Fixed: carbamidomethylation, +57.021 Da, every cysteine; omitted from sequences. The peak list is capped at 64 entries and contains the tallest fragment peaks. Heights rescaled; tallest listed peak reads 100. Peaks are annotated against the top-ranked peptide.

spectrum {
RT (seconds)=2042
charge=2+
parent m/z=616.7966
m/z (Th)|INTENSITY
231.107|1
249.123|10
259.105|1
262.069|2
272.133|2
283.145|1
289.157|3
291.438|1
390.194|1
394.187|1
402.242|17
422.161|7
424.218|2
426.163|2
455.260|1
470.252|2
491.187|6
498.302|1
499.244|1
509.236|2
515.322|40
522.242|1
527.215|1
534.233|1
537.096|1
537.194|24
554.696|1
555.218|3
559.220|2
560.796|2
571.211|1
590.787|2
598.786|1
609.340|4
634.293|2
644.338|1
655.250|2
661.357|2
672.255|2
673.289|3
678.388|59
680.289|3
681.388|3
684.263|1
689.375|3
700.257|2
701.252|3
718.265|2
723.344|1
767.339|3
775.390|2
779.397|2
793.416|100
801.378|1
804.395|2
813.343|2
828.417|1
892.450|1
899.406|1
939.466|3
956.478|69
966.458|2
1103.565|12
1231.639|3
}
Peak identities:
ion	m/z
y2	289.157
y3	402.242
y4	515.322
y5	678.388
y6	793.416
y7	956.478
b5	718.265
y2-NH3	272.133
y4-NH3	498.302
y5-NH3	661.357
b2-H2O	259.105
b3-H2O	422.161
b4-H2O	537.194
b5-H2O	700.257
b6-H2O	813.343
a2	249.123
int(FYD)	426.163
Candidates, best first:
1) EFYDYLLNR - 99%
PTMs: none; Elemental formula: C58H81N13O17; Monoisotopic mass: 1231.5873 Da; Bonds covered: 6 of 8; Observed mass: 1231.579 Da; Residues whose order the peaks leave open: E1-F2, N8-R9

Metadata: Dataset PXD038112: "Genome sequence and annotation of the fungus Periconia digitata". Sample source (organism): Periconia digitata. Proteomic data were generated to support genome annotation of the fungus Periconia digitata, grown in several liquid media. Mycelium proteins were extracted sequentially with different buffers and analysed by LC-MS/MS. Recorded for this sample: strain: Y3 (CNCM I-4278); material: mycelium. The enzyme used for digestion was trypsin. Instrument used: timsTOF Pro.